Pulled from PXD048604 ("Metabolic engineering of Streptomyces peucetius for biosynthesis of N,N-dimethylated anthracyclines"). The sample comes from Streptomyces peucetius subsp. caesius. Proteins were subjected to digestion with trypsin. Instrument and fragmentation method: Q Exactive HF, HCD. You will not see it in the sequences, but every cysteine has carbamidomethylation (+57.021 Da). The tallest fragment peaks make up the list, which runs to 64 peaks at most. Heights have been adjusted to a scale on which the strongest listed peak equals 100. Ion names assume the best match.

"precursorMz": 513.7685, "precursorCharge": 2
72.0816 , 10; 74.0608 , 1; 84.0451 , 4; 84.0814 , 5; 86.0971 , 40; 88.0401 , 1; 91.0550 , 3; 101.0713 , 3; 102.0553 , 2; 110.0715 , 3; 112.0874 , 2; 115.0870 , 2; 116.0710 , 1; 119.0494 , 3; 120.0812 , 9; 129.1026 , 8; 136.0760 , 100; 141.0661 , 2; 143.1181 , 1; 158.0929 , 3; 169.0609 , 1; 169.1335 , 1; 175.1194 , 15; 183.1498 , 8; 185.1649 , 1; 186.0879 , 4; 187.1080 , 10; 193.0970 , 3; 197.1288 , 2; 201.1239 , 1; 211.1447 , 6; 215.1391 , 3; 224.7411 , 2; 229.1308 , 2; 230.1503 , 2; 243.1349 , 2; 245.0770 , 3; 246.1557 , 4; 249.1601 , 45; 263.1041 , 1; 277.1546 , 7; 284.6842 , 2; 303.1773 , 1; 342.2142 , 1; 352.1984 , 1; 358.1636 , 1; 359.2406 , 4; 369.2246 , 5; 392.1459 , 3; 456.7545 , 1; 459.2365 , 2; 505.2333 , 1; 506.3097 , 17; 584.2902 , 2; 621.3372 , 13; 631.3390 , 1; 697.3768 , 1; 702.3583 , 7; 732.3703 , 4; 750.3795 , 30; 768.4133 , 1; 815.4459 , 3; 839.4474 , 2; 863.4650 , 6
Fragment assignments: immonium Y (136.0760), a2 (249.1601), immonium L/I (86.0971), y6 (750.3795), y4 (506.3097), y1 (175.1194), y5 (621.3372), immonium F (120.0812), b2 (277.1546), y7 (863.4650), y3 (359.2406), immonium E-H2O (84.0451), y2 (246.1557), y6-H2O (732.3703), y1-NH3 (158.0929), ED internal (245.0770), LE-CO internal (215.1391), EDF internal (392.1459), y2-NH3 (229.1308), LE internal (243.1349), immonium E (102.0553), immonium R-NH3 (112.0874), LED internal (358.1636), LEDF internal (505.2333), y3-NH3 (342.2142), DF internal (263.1041), immonium D (88.0401)
Likeliest peptide: YLEDFIAR
Posterior probability: 0.99
Mods: none; Formula: C48H71N11O14; Calculated monoisotopic mass: 1025.5182 Da; Precursor mass error: +4.1 ppm; Bonds covered: 7 of 7; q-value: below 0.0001; Protein match: Geranylgeranyl reductase family protein (OGH68_04190, A0ABY6I3Z7); Protein's organism: Streptomyces peucetius; Measured neutral mass: 1025.522 Da; Order not fixed by the main ion series: none